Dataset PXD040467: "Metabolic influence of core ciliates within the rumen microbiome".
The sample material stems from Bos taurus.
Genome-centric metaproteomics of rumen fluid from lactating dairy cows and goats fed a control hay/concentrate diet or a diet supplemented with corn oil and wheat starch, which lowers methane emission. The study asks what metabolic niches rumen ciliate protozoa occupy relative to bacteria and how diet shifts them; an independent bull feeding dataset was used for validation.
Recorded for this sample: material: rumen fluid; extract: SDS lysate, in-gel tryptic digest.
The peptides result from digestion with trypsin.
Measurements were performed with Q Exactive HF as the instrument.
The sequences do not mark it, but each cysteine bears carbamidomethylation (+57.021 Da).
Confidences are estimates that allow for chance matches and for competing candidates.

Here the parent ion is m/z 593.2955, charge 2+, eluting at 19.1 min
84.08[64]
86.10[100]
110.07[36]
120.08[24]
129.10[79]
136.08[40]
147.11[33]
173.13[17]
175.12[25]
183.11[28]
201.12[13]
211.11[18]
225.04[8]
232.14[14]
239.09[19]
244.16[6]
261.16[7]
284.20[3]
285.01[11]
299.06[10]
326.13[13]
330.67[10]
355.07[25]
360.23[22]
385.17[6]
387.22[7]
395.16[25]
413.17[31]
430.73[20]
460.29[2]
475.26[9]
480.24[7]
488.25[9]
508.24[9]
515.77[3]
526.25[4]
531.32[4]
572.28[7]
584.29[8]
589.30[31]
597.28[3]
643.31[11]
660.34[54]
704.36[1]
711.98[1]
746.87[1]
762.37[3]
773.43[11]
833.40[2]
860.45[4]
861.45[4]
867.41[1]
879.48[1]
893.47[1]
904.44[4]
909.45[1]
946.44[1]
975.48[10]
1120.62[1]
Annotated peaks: {"immonium K-NH3": 84.08, "immonium L/I": 86.10, "int SL-CO": 173.13, "y1": 175.12, "a2": 183.11, "int SL": 201.12, "b2": 211.11, "y2": 232.14, "b3": 326.13, "y6++": 330.67, "y3": 360.23, "a4": 385.17, "y7++": 387.22, "b4-H2O": 395.16, "b4": 413.17, "y8++": 430.73, "y4": 475.26, "y9++": 488.25, "b5-H2O": 508.24, "b5": 526.25, "y5-NH3": 572.28, "p-H2O++": 584.29, "y5": 589.30, "b6": 597.28, "y6-NH3": 643.31, "y6": 660.34, "y7": 773.43, "y9": 975.48}
Possible sequences:
  [Gln->pyro-Glu]-QVDSLANDKGR - 99%
Mods: cyclisation to pyroglutamate on the N-terminus
Formula: C48H80N16O19
Monoisotopic mass: 1184.5786 Da
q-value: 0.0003
Organism: Bos taurus
Residues whose order the peaks leave open: Q1-V2